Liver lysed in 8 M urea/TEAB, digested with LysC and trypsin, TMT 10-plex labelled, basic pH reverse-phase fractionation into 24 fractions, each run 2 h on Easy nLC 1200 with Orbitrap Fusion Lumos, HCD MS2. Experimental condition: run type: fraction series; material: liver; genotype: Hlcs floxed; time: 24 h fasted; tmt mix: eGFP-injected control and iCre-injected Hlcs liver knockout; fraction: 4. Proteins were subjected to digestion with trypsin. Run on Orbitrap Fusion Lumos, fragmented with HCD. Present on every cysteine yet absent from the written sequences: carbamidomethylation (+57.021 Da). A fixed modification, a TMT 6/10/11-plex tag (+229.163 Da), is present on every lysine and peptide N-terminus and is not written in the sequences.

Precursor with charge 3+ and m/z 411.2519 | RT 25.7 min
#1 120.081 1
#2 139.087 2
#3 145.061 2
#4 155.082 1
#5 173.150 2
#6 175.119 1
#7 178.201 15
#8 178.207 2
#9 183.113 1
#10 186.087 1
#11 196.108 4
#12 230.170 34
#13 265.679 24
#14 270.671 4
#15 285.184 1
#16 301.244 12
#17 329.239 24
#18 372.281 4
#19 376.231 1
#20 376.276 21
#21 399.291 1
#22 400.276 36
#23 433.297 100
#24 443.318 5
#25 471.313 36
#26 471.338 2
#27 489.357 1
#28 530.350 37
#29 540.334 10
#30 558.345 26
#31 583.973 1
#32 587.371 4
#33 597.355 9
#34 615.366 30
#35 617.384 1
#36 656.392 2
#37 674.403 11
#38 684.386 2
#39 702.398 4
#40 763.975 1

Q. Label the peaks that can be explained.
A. 376.276 y1 | 433.297 y2 | 530.350 y3 | 265.679 y3^2 | 617.384 y4 | 674.403 y5 | 329.239 b1 | 400.276 b2 | 471.313 b3 | 558.345 b4 | 615.366 b5 | 702.398 b6 | 656.392 y5-H2O | 540.334 b4-H2O | 597.355 b5-H2O | 684.386 b6-H2O | 301.244 a1 | 372.281 a2 | 443.318 a3 | 587.371 a5 | 145.061 internal-SG | 155.082 internal-PG | 230.170 whole tag

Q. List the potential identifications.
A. VAASGSPGK
Match probability: 0.99